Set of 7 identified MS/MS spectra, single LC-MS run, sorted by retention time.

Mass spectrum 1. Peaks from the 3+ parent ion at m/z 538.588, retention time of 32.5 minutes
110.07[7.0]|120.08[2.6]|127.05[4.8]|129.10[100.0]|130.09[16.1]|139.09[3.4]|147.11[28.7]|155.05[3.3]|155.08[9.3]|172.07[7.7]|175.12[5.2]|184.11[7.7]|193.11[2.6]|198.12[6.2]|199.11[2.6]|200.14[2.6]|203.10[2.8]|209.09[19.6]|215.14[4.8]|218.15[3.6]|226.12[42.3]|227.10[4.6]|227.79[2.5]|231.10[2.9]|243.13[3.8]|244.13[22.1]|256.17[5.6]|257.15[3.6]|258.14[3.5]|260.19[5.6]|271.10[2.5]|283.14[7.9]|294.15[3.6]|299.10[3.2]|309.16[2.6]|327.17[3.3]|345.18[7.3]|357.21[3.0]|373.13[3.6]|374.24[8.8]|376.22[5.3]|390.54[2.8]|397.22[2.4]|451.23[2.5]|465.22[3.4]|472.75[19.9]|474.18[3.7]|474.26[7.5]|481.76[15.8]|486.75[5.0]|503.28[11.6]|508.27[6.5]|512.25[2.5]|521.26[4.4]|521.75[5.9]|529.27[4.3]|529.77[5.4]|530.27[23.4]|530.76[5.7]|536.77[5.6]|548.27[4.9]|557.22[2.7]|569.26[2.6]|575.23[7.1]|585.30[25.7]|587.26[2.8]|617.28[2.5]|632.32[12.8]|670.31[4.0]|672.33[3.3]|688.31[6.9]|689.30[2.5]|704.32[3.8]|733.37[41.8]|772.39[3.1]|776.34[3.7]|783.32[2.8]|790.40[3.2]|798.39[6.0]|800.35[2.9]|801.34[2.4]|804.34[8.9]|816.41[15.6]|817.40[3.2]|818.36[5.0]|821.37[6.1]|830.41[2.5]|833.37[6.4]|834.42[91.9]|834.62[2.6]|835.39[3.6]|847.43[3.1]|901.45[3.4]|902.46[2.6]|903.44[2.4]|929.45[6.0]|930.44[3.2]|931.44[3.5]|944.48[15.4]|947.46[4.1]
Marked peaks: 147.11 is y1 +K, 218.15 is y2 +A, 376.22 is y4 +TG, 548.27 is y6 +GD, 790.40 is y8 +NK, 847.43 is y9 +G, 944.48 is y10 +P, 472.75 is y10²⁺, 508.27 is y11²⁺ +A, 536.77 is y12²⁺ +G, 585.30 is y13²⁺ +P, 172.07 is b2 +GN, 670.31 is b15²⁺, 129.10 is y1-H2O, 130.09 is y1-NH3, 200.14 is y2-H2O, 258.14 is y3-NH3, 772.39 is y8-H2O, 830.41 is y9-NH3, 155.05 is b2-NH3, 299.10 is b4-NH3
Likeliest peptide: GNSGEPGAPGNKGDTGAK
Certainty: 0.99
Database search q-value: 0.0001
Likely interfering peptide: DKTTEENIK (2+, m/z 539.28): 244.13 is b2, 260.19 is y2, 345.18 is b3, 374.24 is y3, 503.28 is y4, 632.32 is y5, 733.37 is y6, 834.42 is y7, 931.44 is b8

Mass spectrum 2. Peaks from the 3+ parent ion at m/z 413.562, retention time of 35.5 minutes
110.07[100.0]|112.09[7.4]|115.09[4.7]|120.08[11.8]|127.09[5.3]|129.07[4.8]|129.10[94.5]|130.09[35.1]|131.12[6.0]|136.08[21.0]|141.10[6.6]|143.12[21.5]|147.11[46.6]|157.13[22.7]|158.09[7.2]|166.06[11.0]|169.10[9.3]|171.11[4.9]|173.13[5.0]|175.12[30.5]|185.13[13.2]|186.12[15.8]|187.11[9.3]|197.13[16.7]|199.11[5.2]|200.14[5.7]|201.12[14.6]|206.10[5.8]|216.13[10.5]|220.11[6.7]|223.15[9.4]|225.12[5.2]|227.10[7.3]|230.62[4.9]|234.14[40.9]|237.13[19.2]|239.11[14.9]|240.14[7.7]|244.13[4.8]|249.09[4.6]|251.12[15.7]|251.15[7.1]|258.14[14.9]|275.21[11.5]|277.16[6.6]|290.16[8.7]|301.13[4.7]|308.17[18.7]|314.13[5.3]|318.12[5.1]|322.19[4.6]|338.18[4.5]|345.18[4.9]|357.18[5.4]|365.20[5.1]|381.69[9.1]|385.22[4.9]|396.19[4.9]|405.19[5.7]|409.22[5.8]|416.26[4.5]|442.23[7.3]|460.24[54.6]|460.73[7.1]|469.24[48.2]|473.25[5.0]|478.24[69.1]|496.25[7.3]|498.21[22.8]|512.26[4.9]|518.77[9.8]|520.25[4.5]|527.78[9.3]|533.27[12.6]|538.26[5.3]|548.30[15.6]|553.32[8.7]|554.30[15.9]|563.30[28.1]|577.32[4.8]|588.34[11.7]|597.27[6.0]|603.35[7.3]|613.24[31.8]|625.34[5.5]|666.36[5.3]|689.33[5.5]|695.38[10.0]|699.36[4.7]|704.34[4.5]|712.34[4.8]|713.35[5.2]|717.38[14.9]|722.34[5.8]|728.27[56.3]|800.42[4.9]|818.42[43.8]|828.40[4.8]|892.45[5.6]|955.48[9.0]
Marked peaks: 147.11 is y1 +K, 234.14 is y2 +S, 460.24 is y4 +PE, 230.62 is y4²⁺, 588.34 is y5 +K, 717.38 is y6 +E, 818.42 is y7 +T, 955.48 is y8 +H, 478.24 is y8²⁺, 527.78 is y9²⁺ +V, 563.30 is y10²⁺ +A, 185.13 is b2 +IA, 129.10 is y1-H2O, 130.09 is y1-NH3, 216.13 is y2-H2O, 345.18 is y3-H2O, 442.23 is y4-H2O, 699.36 is y6-H2O, 800.42 is y7-H2O, 469.24 is y8-H2O²⁺, 518.77 is y9-H2O²⁺, 554.30 is y10-H2O²⁺, 157.13 is a2, 143.12 is internal AV-CO, 171.11 is internal AV, 199.11 is internal PE-CO, 227.10 is internal PE, 237.13 is internal VH, 239.11 is internal HT, 240.14 is internal EK-H2O, 258.14 is internal EK, 308.17 is internal AVH, 314.13 is internal PES, 338.18 is internal VHT, 409.22 is internal AVHT, 496.25 is internal HTEK, 110.07 is H immonium
Likeliest peptide: IAVHTEKPESK
Certainty: 0.99
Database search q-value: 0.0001

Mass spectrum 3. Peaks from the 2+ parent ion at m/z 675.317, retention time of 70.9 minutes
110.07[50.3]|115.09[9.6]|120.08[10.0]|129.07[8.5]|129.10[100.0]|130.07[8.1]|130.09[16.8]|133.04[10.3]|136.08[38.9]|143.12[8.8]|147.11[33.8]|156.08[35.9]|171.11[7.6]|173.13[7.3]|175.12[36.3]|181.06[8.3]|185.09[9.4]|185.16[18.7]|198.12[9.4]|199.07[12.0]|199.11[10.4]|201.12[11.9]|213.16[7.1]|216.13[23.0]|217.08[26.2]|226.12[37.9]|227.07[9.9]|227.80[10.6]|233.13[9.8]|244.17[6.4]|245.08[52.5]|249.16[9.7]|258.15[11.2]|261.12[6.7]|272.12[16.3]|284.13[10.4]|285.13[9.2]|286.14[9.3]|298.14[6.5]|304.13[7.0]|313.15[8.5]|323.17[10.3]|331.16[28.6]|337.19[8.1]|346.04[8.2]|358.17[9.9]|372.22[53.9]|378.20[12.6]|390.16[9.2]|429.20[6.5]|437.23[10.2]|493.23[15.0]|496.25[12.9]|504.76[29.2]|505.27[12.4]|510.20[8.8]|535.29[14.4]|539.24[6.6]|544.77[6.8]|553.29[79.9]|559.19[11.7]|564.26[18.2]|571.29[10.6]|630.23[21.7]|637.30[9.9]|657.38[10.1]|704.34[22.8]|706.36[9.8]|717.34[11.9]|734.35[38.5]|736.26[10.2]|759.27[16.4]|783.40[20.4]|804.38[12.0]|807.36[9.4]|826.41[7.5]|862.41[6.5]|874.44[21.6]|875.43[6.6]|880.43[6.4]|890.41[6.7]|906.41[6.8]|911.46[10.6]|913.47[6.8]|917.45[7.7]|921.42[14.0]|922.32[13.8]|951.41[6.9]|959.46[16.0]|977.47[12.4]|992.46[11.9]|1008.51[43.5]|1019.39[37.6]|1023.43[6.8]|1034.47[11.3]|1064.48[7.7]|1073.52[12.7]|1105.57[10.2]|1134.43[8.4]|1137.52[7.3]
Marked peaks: 147.11 is y1 +K, 372.22 is y3 +PQ, 535.29 is y4 +Y, 783.40 is y6 +TF, 911.46 is y7 +Q, 1008.51 is y8 +P, 504.76 is y8²⁺, 1105.57 is y9 +P, 553.29 is y9²⁺, 245.08 is b2 +ED, 129.10 is y1-H2O, 130.09 is y1-NH3, 258.15 is y2-NH3, 496.25 is y8-NH3²⁺, 544.77 is y9-NH3²⁺, 227.07 is b2-H2O, 217.08 is a2, 323.17 is internal PPQ, 571.29 is internal PPQTF, 637.30 is internal PQTFY, 734.35 is internal PPQTFY, 120.08 is F immonium, 136.08 is Y immonium
Likeliest peptide: EDPPQTFYPQK
Certainty: 0.90
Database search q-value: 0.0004

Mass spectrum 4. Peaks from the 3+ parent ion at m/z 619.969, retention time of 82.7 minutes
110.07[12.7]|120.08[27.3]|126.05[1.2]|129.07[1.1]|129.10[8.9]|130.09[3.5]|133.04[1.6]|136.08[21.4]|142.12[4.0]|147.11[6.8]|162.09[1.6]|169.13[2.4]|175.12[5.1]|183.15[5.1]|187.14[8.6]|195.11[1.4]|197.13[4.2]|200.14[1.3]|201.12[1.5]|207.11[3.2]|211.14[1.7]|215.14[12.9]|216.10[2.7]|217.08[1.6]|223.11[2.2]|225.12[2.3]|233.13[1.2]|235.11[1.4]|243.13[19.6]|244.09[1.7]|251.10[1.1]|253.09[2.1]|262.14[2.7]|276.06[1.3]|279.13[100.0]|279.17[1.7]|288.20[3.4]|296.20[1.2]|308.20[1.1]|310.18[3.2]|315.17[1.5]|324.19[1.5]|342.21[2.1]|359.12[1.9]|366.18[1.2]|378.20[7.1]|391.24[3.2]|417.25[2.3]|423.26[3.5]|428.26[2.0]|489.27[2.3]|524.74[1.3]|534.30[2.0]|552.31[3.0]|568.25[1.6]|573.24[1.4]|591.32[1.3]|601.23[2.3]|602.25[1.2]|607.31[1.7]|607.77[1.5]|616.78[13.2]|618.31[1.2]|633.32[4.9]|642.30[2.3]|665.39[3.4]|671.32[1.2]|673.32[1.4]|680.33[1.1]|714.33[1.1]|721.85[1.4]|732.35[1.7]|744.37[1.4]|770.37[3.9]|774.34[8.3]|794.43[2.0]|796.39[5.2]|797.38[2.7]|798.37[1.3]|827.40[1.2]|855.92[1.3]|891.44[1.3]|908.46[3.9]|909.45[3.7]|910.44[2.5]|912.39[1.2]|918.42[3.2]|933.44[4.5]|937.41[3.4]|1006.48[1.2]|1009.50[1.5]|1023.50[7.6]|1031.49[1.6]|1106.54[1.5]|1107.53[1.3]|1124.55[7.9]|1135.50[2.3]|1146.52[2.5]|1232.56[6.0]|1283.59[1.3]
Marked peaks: 147.11 is y1 +K, 262.14 is y2 +D, 489.27 is y5 +GGI, 618.31 is y6 +E, 732.35 is y7 +N, 918.42 is y9 +GE, 1031.49 is y10 +I, 1146.52 is y11 +D, 1283.59 is y12 +H, 642.30 is y12²⁺, 855.92 is y16²⁺, 235.11 is b2 +FS, 827.40 is b7, 129.10 is y1-H2O, 130.09 is y1-NH3, 714.33 is y7-H2O, 207.11 is a2, 110.07 is H immonium, 120.08 is F immonium
Likeliest peptide: FSQVLHDIGENEGGIDK
Certainty: 0.99
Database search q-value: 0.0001

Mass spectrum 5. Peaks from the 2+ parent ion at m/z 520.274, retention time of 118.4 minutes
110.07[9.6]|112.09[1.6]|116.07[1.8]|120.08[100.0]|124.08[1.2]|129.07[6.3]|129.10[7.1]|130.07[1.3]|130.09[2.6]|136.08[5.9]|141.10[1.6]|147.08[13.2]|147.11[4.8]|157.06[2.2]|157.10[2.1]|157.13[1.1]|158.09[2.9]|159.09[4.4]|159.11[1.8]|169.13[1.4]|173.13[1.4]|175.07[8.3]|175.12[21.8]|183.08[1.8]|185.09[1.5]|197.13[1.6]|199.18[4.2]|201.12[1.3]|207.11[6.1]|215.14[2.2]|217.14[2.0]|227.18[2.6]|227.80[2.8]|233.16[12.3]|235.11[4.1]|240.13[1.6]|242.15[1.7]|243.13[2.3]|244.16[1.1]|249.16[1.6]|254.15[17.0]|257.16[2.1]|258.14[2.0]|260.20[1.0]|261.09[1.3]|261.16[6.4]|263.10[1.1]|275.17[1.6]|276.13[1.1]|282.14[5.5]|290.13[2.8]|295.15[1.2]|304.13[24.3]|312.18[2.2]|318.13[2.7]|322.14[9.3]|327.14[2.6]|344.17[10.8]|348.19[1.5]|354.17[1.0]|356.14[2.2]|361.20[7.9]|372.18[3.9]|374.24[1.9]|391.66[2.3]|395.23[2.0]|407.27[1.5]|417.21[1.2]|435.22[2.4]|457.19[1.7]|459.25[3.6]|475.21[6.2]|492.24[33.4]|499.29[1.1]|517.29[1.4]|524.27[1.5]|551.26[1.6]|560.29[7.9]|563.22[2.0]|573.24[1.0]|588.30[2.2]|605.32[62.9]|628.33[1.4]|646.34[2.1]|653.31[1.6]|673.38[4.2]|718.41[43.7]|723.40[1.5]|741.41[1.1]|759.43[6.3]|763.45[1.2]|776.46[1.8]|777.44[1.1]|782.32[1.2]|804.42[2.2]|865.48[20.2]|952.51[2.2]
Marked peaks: 175.12 is y1 +R, 361.20 is y2 +W, 492.24 is y3 +M, 605.32 is y4 +I, 718.41 is y5 +L, 865.48 is y6 +F, 952.51 is y7 +S, 175.07 is b2 +SS, 322.14 is b3 +F, 435.22 is b4 +L, 158.09 is y1-NH3, 344.17 is y2-NH3, 475.21 is y3-NH3, 588.30 is y4-NH3, 157.06 is b2-H2O, 304.13 is b3-H2O, 417.21 is b4-H2O, 147.08 is a2, 199.18 is internal LI-CO, 207.11 is internal SF-CO, 227.18 is internal LI, 233.16 is internal FL-CO, 235.11 is internal SF, 261.16 is internal FL, 290.13 is internal MW-CO, 318.13 is internal MW, 348.19 is internal SFL, 374.24 is internal FLI, 112.09 is R-NH3 immonium, 120.08 is F immonium, 159.09 is W immonium
Likeliest peptide: SSFLIMWR
Certainty: 0.99
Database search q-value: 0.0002

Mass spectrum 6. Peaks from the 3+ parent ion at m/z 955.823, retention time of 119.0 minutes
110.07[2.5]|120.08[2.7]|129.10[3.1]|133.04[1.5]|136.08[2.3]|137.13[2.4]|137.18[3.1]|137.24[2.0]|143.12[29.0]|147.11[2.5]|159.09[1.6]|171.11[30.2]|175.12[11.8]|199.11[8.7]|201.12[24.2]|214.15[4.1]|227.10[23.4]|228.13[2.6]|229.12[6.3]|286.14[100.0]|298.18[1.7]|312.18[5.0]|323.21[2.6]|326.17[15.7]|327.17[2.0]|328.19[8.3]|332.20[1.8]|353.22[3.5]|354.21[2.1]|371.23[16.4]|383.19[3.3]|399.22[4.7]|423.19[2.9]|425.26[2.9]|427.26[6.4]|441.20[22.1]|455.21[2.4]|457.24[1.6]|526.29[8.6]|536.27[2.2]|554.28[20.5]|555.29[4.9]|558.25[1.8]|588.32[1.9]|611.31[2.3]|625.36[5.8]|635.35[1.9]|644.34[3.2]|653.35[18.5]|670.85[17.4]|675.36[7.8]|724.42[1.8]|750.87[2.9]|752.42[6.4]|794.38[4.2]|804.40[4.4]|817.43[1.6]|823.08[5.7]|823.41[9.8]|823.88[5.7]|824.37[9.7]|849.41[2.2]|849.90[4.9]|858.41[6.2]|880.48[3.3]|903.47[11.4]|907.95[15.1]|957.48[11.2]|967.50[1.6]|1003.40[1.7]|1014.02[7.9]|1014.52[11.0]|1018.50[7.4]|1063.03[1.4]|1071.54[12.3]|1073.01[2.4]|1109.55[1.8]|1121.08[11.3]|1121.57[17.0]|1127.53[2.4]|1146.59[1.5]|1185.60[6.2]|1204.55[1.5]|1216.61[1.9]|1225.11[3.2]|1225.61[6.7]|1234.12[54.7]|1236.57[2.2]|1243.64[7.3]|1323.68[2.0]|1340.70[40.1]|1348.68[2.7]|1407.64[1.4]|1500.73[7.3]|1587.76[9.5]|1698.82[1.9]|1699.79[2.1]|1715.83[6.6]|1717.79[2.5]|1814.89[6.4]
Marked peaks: 175.12 is y1 +R, 312.18 is y2 +H, 425.26 is y3 +I, 588.32 is y4 +Y, 675.36 is y5 +S, 804.40 is y6 +E, 903.47 is y7 +V, 1018.50 is y8 +D, 1146.59 is y9 +K, 1243.64 is y10 +P, 1340.70 is y11 +P, 670.85 is y11²⁺, 1500.73 is y12 +C(cam), 750.87 is y12²⁺, 1587.76 is y13 +S, 794.38 is y13²⁺, 1715.83 is y14 +Q, 858.41 is y14²⁺, 1814.89 is y15 +V, 907.95 is y15²⁺, 957.48 is y16²⁺ +V, 1014.02 is y17²⁺ +L, 1071.54 is y18²⁺ +D, 1121.08 is y19²⁺ +V, 1185.60 is y20²⁺ +E, 1234.12 is y21²⁺ +P, 171.11 is b2 +GL, 286.14 is b3 +D, 399.22 is b4 +I, 1323.68 is y11-NH3, 849.41 is y14-H2O²⁺, 849.90 is y14-NH3²⁺, 1063.03 is y18-NH3²⁺, 1225.11 is y21-H2O²⁺, 143.12 is a2, 371.23 is a4, 199.11 is internal PE-CO, 201.12 is internal LD-CO, 227.10 is internal PE, 228.13 is internal VQ, 229.12 is internal LD, 323.21 is internal PPK, 326.17 is internal DIP, 328.19 is internal VDL, 427.26 is internal VDLV, 441.20 is internal PEVD, 455.21 is internal DIPE, 554.28 is internal PEVDL, 653.35 is internal PEVDLV, 110.07 is H immonium, 133.04 is C(cam) immonium, 136.08 is Y immonium, 1014.52 is y17²⁺ M+1, 1225.61 is y21-H2O²⁺ M+1
Likeliest peptide: GLDIPEVDLVVQSC(cam)PPKDVESYIHR
Certainty: 0.99
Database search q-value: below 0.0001

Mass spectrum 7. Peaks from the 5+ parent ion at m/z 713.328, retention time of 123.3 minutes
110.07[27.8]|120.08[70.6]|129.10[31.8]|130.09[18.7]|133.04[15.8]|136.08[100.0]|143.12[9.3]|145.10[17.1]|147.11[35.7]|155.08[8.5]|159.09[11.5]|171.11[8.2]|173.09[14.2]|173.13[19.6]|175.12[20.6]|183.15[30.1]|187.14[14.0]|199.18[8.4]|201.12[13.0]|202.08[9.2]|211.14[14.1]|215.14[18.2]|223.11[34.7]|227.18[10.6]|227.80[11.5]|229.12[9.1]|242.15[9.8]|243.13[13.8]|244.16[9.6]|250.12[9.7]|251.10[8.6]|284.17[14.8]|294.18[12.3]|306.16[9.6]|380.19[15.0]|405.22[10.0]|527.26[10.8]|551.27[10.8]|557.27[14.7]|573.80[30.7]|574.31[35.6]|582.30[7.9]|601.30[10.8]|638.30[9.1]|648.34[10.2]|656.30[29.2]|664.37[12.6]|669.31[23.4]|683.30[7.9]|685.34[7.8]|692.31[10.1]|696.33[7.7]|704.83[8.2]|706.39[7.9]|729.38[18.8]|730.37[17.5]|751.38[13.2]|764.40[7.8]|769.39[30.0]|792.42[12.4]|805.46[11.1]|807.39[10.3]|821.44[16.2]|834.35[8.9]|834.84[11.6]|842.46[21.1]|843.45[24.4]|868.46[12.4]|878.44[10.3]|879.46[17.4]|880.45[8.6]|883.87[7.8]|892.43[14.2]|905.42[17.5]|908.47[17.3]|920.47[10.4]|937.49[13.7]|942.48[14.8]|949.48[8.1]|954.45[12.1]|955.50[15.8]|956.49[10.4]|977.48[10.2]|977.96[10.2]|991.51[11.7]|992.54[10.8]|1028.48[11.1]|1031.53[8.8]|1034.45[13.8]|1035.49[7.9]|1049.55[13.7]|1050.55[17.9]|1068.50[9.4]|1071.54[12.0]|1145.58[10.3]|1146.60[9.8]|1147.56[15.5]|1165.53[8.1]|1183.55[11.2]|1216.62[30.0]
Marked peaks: 147.11 is y1 +K, 284.17 is y2 +H, 557.27 is y5 +SAD, 685.34 is y6 +Q, 905.42 is y8 +GY, 1034.45 is y9 +E, 977.48 is y17²⁺, 1165.53 is y20²⁺ +DC(cam)T, 243.13 is b2 +EL, 380.19 is b3 +H, 527.26 is b4 +F, 656.30 is b5 +E, 769.39 is b6 +I, 868.46 is b7 +V, 955.50 is b8 +S, 129.10 is y1-H2O, 130.09 is y1-NH3, 638.30 is b5-H2O, 751.38 is b6-H2O, 937.49 is b8-H2O, 215.14 is a2, 110.07 is H immonium, 120.08 is F immonium, 133.04 is C(cam) immonium, 136.08 is Y immonium
Likeliest peptide: ELHFEIVSYDDC(cam)TANEIHEILEGYQSADHK
Certainty: 0.99
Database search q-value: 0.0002

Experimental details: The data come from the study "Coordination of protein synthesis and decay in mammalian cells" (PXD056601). Sample organism: Mus musculus. Enzyme: trypsin. The peptide ions were fragmented by HCD; the mass spectrometer was Orbitrap Exploris 480.